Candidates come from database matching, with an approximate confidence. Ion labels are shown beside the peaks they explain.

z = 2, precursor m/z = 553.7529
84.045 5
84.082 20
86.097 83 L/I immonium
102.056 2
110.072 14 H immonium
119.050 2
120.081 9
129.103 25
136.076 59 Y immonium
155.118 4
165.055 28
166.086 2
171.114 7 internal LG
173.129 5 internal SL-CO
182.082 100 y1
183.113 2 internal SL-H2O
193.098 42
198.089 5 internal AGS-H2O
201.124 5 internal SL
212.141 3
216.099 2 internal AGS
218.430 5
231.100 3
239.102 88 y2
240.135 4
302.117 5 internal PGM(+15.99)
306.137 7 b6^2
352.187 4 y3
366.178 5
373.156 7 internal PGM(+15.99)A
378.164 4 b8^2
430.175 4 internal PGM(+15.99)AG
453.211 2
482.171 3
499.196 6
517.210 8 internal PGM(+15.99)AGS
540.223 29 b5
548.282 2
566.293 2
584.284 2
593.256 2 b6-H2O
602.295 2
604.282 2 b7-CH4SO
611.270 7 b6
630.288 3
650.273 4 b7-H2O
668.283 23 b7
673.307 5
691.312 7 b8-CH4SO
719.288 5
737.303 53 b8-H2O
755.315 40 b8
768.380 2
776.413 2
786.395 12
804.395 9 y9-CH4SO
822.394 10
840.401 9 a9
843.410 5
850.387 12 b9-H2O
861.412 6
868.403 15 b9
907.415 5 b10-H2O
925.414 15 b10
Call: HTPGM(+15.99)AGSLGY
Confidence in the match: likely
Runners-up: H(+15.99)TPGMAGSLGY [unlikely]; HPTGM(+15.99)AGSLGY [unlikely]
From protein: Iroquois-class homeodomain protein IRX-5 (IRX5, P78411); Protein positions: 89-99; Organism: Homo sapiens

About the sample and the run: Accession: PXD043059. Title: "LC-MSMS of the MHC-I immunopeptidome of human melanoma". The sample was taken from Homo sapiens. Conditions of this sample: extract: MHC class I immunoprecipitated peptides. The peptides were measured without protease digestion. Recorded on orbitrap.